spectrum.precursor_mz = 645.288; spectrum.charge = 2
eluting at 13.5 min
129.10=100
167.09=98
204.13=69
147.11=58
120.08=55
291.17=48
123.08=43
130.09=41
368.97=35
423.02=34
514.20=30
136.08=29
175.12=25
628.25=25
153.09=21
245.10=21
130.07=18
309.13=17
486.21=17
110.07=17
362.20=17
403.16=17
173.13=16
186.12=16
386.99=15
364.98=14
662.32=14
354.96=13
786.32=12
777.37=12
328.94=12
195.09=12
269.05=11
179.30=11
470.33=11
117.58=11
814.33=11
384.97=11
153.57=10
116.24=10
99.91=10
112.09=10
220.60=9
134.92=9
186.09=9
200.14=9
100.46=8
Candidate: DGFH(+57.02)NWNASGK
Assignment confidence: 0.40
Runners-up: (+57.02)-DGFHNWNASGK (0.20); D(+57.02)GFHNWNASGK (0.10)
The peaks do not settle the modification site.
Peak identities for the leading candidate: imm. H at 110.07, imm. F at 120.08, y1-H2O at 129.10, y1-NH3 at 130.09, y1 at 147.11, y2-H2O at 186.12, y2 at 204.13, y3 at 291.17, y4 at 362.20, a4 at 486.21, b4 at 514.20, b5 at 628.25, b6 at 814.33

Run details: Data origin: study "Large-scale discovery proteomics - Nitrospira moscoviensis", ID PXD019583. Sample from Nitrospira moscoviensis. Sample conditions: strain: M-1; genome: NZ_CP011801.1; material: cells; medium: NOB mineral salts medium with nitrite; setting: membrane bioreactor, steady state; extract: membrane protein fraction (DDM solubilised). Proteins were proteolysed with trypsin. Mass spectrometer used: Q Exactive.